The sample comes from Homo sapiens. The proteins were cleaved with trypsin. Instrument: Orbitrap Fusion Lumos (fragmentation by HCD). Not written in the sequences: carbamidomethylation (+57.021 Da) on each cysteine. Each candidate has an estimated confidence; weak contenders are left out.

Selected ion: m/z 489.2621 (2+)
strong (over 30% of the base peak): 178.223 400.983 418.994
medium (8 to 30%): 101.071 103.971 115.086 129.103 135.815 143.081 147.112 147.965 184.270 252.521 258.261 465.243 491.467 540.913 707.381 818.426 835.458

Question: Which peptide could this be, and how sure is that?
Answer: AAQK(+114.04)GFNK
ID confidence: 99%
Competing matches: nothing close

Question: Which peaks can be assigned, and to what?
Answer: 101.071 = imm(Q) | 115.086 = a2 | 129.103 = y1-H2O | 143.081 = b2 | 147.112 = y1 | 465.243 = y4 | 707.381 = y5

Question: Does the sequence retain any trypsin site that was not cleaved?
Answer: No missed cleavages.

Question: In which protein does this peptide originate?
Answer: DNA-dependent protein kinase catalytic subunit (PRKDC, P78527), residues 821 to 828.

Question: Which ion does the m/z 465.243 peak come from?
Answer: Ion: y4. m/z: 465.243. Corresponds to the last 4 residues (GFNK), charge 1+.